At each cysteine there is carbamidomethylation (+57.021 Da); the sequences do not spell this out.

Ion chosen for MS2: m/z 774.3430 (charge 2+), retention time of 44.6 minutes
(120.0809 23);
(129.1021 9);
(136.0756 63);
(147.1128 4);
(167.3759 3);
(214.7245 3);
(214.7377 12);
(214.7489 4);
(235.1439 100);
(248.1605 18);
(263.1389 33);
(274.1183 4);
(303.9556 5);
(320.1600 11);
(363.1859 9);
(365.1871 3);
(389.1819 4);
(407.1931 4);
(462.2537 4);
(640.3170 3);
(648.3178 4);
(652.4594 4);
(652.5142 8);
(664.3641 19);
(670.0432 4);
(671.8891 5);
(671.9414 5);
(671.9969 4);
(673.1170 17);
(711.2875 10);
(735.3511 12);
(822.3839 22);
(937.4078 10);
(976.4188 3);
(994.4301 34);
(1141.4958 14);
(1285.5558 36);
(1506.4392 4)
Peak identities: 147.1128: y(1), 248.1605: y(2), 363.1859: y(3), 462.2537: y(4), 648.3178: y(6), 735.3511: y(7), 822.3839: y(8), 937.4078: y(9), 994.4301: y(10), 1141.4958: y(11), 1285.5558: y(13), 263.1389: b(2), 320.1600: b(3), 407.1931: b(4), 129.1021: y(1)-H2O, 976.4188: y(10)-H2O, 389.1819: b(4)-H2O, 235.1439: a(2), 120.0809: imm F, 136.0756: imm Y
Sequence: YVGSFGN(+0.98)SSGEVDTK
Conf.: high, 99%
Modifications: deamidation on N7 | Calculated monoisotopic mass: 1546.6787 Da | Precursor mass error: -4.7 ppm | Cleavages seen: 12 of 14 | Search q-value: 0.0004 | From protein: CWF19-like protein 1 (Cwf19l1, Q8CI33) | Position in protein: 160-174 | Taxon: Mus musculus | Precursor neutral mass: 1546.671 Da

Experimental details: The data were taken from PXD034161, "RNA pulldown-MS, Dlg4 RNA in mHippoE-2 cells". This one is from Mus musculus. The study seeks RNA-binding proteins that prefer m6A-modified RNA, using a biotinylated RNA bait from a known m6A site in the Dlg4 (PSD-95) mRNA 3'-UTR. Lysates of a mouse hippocampal cell line were pulled down with m6A-RNA, unmodified A-RNA or no RNA, and the eluates were compared by proteomics. The sample: strain: mHippoE-2; material: hippocampal cell line lysate; extract: RNA pulldown, streptavidin-agarose, biotin elution. Enzymatic digestion was performed using trypsin. Measurements were performed with Q Exactive HF as the instrument.